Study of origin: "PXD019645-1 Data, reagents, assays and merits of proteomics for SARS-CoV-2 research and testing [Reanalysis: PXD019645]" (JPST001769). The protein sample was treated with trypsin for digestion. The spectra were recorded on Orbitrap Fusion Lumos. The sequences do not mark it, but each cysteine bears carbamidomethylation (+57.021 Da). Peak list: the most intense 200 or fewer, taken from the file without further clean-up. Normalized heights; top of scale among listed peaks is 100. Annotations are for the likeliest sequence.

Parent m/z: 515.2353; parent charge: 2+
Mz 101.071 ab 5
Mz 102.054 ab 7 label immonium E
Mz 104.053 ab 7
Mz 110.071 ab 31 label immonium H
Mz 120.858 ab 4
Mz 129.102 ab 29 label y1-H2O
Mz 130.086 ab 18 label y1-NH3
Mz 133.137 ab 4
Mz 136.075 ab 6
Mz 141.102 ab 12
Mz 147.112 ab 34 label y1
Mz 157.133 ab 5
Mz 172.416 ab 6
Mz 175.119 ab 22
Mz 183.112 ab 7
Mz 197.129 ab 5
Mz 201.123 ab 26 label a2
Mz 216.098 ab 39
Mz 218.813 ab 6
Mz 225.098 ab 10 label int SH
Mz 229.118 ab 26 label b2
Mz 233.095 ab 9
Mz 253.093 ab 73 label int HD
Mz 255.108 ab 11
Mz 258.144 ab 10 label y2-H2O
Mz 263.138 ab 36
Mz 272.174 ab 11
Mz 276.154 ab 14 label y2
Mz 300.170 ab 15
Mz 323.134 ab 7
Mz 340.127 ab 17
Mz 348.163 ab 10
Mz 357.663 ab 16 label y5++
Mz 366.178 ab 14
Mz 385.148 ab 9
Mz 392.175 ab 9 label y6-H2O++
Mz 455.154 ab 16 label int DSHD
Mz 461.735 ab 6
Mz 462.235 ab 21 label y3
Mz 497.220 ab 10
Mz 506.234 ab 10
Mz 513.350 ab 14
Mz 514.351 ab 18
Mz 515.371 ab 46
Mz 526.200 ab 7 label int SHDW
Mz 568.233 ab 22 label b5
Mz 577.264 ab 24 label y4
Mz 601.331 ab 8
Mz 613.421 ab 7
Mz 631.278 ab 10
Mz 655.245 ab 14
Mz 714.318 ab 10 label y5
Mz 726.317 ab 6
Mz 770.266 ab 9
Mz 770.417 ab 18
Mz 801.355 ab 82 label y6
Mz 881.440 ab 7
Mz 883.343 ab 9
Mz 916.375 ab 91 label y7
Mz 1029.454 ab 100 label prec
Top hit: LDSHDWEK - 99%
Mods: none
Molecular formula: C45H64N12O16
Mass error: -0.3 ppm
Observed mass: 1028.456 Da
Order not shown by the fragments: none